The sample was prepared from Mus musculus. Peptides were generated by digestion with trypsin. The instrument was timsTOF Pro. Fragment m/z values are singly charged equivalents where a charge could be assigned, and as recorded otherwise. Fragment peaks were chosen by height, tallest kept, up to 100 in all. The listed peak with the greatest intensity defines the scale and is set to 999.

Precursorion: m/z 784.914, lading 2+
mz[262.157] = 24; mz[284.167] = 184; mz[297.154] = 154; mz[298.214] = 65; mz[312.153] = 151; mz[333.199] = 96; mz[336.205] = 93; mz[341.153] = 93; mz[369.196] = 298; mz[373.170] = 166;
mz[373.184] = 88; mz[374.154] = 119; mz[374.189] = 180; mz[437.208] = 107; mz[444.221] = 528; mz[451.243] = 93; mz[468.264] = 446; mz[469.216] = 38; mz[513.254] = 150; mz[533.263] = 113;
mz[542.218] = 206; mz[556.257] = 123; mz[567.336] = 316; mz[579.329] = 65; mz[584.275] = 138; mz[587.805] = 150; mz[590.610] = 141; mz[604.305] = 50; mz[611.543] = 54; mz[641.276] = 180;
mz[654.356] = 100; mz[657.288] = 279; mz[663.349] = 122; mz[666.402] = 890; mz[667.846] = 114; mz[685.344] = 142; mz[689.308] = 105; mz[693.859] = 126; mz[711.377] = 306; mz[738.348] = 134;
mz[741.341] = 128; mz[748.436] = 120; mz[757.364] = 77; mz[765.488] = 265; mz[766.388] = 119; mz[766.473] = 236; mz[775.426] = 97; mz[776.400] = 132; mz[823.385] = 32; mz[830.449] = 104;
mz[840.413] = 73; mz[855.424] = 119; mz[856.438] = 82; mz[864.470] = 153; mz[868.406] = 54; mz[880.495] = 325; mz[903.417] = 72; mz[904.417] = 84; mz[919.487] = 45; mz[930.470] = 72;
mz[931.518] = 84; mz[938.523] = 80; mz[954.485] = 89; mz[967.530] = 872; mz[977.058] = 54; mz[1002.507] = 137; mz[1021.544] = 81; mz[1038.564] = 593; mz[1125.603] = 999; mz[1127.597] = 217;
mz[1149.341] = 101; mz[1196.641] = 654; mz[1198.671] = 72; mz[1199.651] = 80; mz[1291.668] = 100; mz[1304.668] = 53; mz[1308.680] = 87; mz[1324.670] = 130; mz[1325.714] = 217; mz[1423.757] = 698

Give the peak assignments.
m/z 369.196: y3 +HGR
m/z 468.264: y4 +V
m/z 567.336: y5 +V
m/z 666.402: y6 +V
m/z 880.495: y8 +DV
m/z 967.530: y9 +S
m/z 1038.564: y10 +A
m/z 1125.603: y11 +S
m/z 1196.641: y12 +A
m/z 711.377: y14++ +PQ
m/z 373.184: b3 +FPQ
m/z 444.221: b4 +A
m/z 903.417: b9
m/z 451.243: y4-NH3
m/z 748.436: y7-NH3
m/z 1021.544: y10-NH3
m/z 513.254: b5-H2O
m/z 584.275: b6-H2O
m/z 776.400: p-NH3++
m/z 297.154: internal-PQA
m/z 373.170: internal-ASDV

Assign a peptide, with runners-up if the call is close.
1) FPQASASDVVVVHGR | confident, 99%

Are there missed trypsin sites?
Zero.

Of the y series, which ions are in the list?
y3, y4, y5, y6, y8, y9, y10, y11, y12 and y14.

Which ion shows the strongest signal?
The identity of the m/z 1125.603 peak is y11: the last 11 residues (SASDVVVVHGR), charge 1+.